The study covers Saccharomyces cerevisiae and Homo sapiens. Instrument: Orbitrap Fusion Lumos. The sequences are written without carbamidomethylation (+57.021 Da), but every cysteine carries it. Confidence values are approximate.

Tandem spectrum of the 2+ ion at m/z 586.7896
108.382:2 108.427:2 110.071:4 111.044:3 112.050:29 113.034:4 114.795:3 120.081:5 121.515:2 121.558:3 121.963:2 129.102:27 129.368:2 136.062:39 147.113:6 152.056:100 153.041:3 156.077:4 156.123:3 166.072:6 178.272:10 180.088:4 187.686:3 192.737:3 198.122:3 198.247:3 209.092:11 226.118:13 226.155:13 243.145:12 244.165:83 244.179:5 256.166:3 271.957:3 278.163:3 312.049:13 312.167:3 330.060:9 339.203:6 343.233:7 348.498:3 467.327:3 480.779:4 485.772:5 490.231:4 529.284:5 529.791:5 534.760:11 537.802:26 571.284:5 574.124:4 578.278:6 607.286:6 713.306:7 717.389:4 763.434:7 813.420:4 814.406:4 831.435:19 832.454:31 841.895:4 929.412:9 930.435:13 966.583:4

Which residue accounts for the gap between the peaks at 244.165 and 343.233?
The gap equals 99.068 and corresponds to valine (V), which has a residue mass of 99.068.

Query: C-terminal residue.
It is lysine (K).

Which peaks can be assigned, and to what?
147.113 (y_1), 244.165 (y_2), 343.233 (y_3), 763.434 (y_7), 930.435 (y_8), 243.145 (b_2), 929.412 (b_8), 129.102 (y_1-H2O), 226.155 (y_2-H2O), 832.454 (y_8-H3PO4), 480.779 (y_9-H3PO4^2), 226.118 (b_2-NH3), 312.167 (b_3-H3PO4), 831.435 (b_8-H3PO4), 537.802 (p-H3PO4^2), 578.278 (p-NH3^2), 120.081 (immonium F)

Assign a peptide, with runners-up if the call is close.
NKS[Phospho]TTAFVPK
How sure: 95%
Also possible: n/a

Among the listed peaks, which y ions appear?
y1, y2, y3, y7 and y8.

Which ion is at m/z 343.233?
Peak m/z 343.233 -> y_3: the last 3 residues (VPK), charge 1+.